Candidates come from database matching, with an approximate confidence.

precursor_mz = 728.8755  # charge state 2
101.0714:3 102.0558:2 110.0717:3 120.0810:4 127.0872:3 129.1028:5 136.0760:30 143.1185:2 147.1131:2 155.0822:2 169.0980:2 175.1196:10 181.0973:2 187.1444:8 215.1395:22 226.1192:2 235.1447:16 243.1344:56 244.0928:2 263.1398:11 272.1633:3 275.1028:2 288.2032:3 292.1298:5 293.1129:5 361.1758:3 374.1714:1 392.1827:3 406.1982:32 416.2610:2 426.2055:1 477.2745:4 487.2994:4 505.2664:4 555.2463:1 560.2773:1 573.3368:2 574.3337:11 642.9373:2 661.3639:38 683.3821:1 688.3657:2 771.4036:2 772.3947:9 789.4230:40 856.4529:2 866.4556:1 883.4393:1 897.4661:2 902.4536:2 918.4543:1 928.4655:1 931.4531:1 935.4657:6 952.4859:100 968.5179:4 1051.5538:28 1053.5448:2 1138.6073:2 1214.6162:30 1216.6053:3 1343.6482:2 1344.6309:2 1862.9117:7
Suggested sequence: IEYVYQSSAQLR
ID confidence: very high, 99%
Could also be: n/a
PTMs: none
Molecular formula: C65H101N17O21
Theoretical neutral mass: 1455.7358 Da
Precursor error: +0.4 ppm
Matched intensity: 84%
Cleavages seen: 10 of 11
Protein: Bifunctional glucose-1-phosphatase/inositol phosphatase (agp, A0A7H8UID6)
Organism: Enterobacter cloacae
Observed mass: 1455.736 Da
Order taken from the database: I1-E2
Assigned peaks:
175.1196: y1
288.2032: y2
416.2610: y3
487.2994: y4
574.3337: y5
661.3639: y6
789.4230: y7
952.4859: y8
1051.5538: y9
1214.6162: y10
243.1344: b2
406.1982: b3
505.2664: b4
772.3947: y7-NH3
935.4657: y8-NH3
215.1395: a2
477.2745: a4
235.1447: internal YV-CO
263.1398: internal YV
275.1028: internal EY-H2O
292.1298: internal YQ
293.1129: internal EY
374.1714: internal EYV-H2O
392.1827: internal EYV
426.2055: internal YVY
555.2463: internal EYVY
101.0714: imm Q
102.0558: imm E
136.0760: imm Y

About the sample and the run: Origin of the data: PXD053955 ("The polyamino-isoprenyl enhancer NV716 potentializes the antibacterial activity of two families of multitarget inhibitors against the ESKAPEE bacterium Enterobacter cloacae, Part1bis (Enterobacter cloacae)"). The sample is from Enterobacter cloacae. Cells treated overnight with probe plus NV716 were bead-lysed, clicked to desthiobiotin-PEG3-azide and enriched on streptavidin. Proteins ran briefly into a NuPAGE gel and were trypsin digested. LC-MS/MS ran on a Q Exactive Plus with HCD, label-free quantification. Conditions of this sample: strain: ATCC 23355; material: cell lysate; extract: streptavidin enrichment of click-labelled proteins. Digest: trypsin. Source instrument: Q Exactive Plus. Processing: isotope clusters collapsed and converted to charge 1; other peaks left as measured.